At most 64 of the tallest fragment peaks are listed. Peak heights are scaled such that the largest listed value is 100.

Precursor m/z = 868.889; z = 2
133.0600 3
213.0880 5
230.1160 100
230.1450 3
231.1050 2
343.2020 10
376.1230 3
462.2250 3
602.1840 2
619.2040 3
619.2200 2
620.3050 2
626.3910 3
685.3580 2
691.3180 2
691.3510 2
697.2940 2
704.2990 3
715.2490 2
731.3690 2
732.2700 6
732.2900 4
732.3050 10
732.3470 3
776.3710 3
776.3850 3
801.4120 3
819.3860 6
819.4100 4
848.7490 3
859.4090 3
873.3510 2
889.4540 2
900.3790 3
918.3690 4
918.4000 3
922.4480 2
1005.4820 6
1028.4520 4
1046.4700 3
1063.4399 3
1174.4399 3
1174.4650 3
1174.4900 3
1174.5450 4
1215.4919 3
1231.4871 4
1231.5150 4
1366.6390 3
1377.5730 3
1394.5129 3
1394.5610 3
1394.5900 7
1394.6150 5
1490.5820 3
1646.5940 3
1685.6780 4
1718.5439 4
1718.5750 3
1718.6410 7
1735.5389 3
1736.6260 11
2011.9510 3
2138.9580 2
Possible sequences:
1. SC[Carbamidomethyl]QDQIWQQGYLPN: 99%
PTMs: carbamidomethylation on C2
Molecular formula: C75H109N21O25S
Theoretical neutral mass: 1735.7624 Da
Share of listed intensity explained: 53%
Backbone bonds with an ion: 10 of 13
Protein match: 2S albumin seed storage protein (LOC107959765, A0A1U8PKJ6)
Organism: Gossypium hirsutum
Cleavage: one end was not made by the enzyme
Order taken from the database: S1-Q3, D4-Q5
Interpreted peaks: 133.06 is y1+, 213.09 is y2-NH3+, 230.12 is y2+, 343.20 is y3+, 376.12 is b3+, 602.18 is b5-NH3+, 619.22 is b5+, 691.35 is y6+, 732.31 is b6+, 819.41 is y7+, 900.38 is b7-H2O+, 918.37 is b7+, 1005.48 is y8+, 1028.45 is b8-H2O+, 1174.49 is b9+, 1231.52 is b10+, 1377.57 is b11-NH3+, 1394.59 is b11+

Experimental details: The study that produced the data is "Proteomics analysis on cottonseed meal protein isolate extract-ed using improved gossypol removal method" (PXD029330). Sample source (organism): Gossypium hirsutum. Experimental condition: material: cottonseed meal protein isolate; treatment: gossypol removal (phosphoric acid in ethanol). Protease: trypsin. These spectra were measured on TripleTOF 6600.